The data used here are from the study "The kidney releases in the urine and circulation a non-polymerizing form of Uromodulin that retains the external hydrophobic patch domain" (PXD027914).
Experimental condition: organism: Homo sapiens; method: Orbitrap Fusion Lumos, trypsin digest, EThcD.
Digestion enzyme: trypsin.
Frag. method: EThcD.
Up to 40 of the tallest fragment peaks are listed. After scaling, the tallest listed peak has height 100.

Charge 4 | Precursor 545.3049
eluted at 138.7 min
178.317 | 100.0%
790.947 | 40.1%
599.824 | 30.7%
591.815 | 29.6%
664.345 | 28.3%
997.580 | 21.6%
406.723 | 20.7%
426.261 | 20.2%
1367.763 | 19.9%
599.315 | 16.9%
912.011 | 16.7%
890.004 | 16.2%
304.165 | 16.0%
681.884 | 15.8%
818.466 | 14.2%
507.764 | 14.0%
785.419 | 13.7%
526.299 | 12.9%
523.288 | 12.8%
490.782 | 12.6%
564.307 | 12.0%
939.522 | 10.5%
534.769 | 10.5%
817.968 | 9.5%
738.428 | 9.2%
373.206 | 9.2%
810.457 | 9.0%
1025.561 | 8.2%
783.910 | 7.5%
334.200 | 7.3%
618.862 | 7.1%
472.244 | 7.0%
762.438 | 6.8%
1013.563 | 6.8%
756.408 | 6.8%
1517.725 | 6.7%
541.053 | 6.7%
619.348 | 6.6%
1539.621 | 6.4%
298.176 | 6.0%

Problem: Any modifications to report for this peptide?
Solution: No, there is none to report.

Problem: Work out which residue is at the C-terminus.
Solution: Lysine, i.e. K.

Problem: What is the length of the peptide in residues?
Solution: Length: 20 residues.

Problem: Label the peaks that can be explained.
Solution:
334.200  b6++
373.206  y3
406.723  z7++
426.261  b8++
472.244  y8++
490.782  b9++
507.764  y9++
526.299  b10++
564.307  y10++
591.815  z11++
599.315  z5
599.824  y11++
664.345  y12++
738.428  b7
756.408  y14++
762.438  c14++
783.910  z15++
790.947  c15++
912.011  c17++
939.522  z18++
997.580  c9
1367.763  c13

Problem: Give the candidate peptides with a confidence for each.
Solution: HFVVLAALEALADRGEIEPK
Estimated confidence: confident, 99%

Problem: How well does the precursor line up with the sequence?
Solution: Calculation gives m/z 545.3034, hence an error of +2.8 ppm.